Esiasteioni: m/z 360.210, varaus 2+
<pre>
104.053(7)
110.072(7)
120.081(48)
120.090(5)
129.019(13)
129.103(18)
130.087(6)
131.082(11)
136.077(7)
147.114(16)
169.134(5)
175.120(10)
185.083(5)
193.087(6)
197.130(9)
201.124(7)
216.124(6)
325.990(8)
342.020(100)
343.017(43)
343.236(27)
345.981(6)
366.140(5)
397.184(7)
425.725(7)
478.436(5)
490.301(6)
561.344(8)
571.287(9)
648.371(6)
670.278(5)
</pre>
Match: ASAFPVK, 99%
Elemental formula: C34H54N8O9
Calculated monoisotopic mass: 718.4014 Da
Backbone bonds with an ion: 5 of 6
From protein: Mitochondrial escape protein 2 (YME2, P32843)
Protein positions: 178-184
Stretches of unproven order: P5-V6
Ion assignments: 120.08 immonium F; 129.10 y1-H2O; 130.09 y1-NH3; 131.08 a2; 147.11 y1; 343.24 y3; 490.30 y4; 561.34 y5; 648.37 y6

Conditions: The biological source of the sample is Saccharomyces cerevisiae. Sample conditions: material: mitochondria; genotype: wild type; method: Orbitrap Exploris 480, DDA positive mode. The proteins had been digested by trypsin. Fragmentation | HCD.